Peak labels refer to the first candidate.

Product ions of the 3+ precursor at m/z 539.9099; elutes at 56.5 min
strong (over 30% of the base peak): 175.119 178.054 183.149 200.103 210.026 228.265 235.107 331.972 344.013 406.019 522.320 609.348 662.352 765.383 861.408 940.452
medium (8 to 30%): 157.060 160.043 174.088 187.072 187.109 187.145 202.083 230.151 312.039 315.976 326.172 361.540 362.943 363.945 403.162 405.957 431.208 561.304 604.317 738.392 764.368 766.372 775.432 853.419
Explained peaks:
a2 174.088
y1 175.119
b2 202.083
y4 522.320
y5 609.348
y6 738.392
y7 853.419
y8 940.452
Candidates, best first:
  NSDVDFSDESPLHR (99%)
Elemental formula: C67H100N20O27; Theoretical neutral mass: 1616.7067 Da; Intensity explained: 17%; Bond coverage: 7 of 13; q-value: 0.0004; Residues whose order the peaks leave open: N1-S2, D3-F6, P11-H13

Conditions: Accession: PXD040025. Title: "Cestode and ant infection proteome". The sample was taken from Temnothorax nylanderi. Proteolytic enzyme: trypsin. Fragmentation: HCD; instrument: Q Exactive HF.